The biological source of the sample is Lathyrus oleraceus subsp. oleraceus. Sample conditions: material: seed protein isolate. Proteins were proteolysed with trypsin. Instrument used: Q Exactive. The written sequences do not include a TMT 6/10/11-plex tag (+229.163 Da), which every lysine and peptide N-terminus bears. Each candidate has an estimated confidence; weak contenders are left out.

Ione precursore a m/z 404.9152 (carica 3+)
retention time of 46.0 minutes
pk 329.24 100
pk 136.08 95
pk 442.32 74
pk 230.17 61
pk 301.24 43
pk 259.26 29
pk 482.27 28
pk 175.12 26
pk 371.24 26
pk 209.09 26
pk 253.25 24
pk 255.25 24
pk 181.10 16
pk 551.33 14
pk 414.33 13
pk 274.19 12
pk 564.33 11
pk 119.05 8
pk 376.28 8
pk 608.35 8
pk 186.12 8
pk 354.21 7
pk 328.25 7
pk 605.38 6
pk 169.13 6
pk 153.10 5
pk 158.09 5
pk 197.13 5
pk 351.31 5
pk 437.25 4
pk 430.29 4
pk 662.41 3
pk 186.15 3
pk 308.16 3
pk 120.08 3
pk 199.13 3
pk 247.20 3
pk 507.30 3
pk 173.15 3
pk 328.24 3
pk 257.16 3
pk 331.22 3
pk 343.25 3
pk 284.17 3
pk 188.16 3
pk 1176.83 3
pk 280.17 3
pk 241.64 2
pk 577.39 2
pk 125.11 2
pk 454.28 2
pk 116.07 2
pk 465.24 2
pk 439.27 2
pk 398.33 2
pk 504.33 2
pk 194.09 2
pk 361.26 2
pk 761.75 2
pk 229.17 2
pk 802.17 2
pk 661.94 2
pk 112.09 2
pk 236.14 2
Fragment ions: 112.09 R-NH3 immonium, 136.08 Y immonium, 153.10 int(PT[-18.0106]-CO), 158.09 y1-NH3, 169.13 int(PV-CO), 175.12 y1, 181.10 int(PT[-18.0106]), 186.12 y3²⁺, 197.13 int(PV), 230.17 intact tag, 257.16 y2-NH3, 274.19 y2, 280.17 int(T[-18.0106]PV), 301.24 a1, 329.24 b1, 354.21 y3-NH3, 371.24 y3, 414.33 a2, 437.25 y4-NH3, 442.32 b2, 454.28 y4, 551.33 y5, 577.39 a3, 605.38 b3, 608.35 y6, 662.41 b4
Top candidate: VLYGPT[-18.0106]PVR
ID confidence: strong
Not ruled out: none found
Modified residues: dehydration on T6; Calculated monoisotopic mass: 1211.7229 Da; Observed mass: 1211.724 Da; Stretches of unproven order: none